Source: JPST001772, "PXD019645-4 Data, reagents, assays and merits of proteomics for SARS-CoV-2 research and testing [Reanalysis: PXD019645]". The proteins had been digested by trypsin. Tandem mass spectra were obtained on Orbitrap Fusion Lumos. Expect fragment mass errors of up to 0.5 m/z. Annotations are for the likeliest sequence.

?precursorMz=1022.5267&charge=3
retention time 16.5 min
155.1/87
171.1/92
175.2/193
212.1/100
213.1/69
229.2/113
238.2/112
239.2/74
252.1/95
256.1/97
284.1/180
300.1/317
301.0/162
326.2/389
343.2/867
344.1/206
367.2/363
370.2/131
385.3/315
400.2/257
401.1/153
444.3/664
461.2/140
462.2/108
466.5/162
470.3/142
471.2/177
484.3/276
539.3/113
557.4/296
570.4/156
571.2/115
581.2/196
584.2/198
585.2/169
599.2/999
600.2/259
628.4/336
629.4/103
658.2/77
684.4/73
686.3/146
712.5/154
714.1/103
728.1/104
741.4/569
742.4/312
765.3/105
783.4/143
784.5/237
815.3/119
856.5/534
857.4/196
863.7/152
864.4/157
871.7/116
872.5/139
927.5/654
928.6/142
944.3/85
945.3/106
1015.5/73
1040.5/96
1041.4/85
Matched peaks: 175.2 -> y1 | 343.2 -> y3 | 444.3 -> y4 | 557.4 -> y5 | 628.4 -> y6 | 741.4 -> y7 | 856.5 -> y8 | 927.5 -> y9 | 570.4 -> y11(2+) | 686.3 -> b6 | 1015.5 -> b9 | 326.2 -> y3-NH3 | 539.3 -> b5-H2O or y5-H2O | 629.4 -> y6 isotope | 742.4 -> y7 isotope | 857.4 -> y8 isotope
Suggested sequence: GRLTEEEEAEPGTEVDLAVLADLALTPAR
Confidence in the match: 99%
Also possible: -
Calculated mass: 3064.5564 Da | Error: +0.6 ppm | Explained intensity: 41% | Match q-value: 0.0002 | Observed mass: 3064.558 Da